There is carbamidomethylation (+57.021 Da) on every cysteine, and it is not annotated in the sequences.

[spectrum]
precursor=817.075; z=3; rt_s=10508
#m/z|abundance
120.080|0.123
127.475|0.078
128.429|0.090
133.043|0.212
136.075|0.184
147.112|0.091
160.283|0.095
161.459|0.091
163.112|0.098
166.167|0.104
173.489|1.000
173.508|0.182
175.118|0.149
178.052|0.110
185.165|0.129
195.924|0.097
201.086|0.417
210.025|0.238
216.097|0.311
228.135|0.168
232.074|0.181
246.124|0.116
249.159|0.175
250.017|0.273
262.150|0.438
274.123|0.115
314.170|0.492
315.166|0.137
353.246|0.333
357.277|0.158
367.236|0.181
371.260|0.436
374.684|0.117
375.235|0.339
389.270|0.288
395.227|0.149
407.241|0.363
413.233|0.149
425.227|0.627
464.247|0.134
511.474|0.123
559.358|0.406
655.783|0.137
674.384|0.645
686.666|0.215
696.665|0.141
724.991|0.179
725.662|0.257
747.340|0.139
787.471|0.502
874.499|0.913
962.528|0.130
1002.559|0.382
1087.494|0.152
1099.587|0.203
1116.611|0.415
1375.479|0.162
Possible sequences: {"EAIVSQMTEACLNQSLDALLSR": "99%"}
Modifications: only the fixed ones
Calculated monoisotopic mass: 2448.1989 Da
Explained intensity: 42%
Cleavages seen: 12 of 21
Protein: Receptor-interacting serine/threonine-protein kinase 2 (Ripk2, P58801)
Protein positions: 444-465
Taxon: Mus musculus
Observed mass: 2448.203 Da
Residues the ladder does not order: E1-A2, S5-L12, A18-L19
Fragment matches:
133.043 C(cam) immonium
175.118 y(1)
201.086 b(2)
262.150 y(2)
314.170 b(3)
315.166 internal-VSQ
375.235 y(3)
395.227 b(4)-H2O
413.233 b(4)
559.358 y(5)
674.384 y(6)
787.471 y(7)
874.499 y(8)
1002.559 y(9)
1099.587 y(10)-NH3
1116.611 y(10)

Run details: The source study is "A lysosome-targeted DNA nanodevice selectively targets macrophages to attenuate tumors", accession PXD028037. Derived from Mus musculus. The study asks why tumor-associated macrophages cross-present antigens poorly, linking this to hyperactive lysosomal cysteine protease activity, and tests a lysosome-targeted DNA nanodevice (E64-DNA) that inhibits these proteases in mouse tumor models. Proteomics compared whole-cell lysates of M1 and M2 bone marrow-derived macrophages and sorted M1-like and M2-like tumor-associated macrophages. Proteins were proteolysed with trypsin. Acquired on Orbitrap Fusion Lumos with HCD.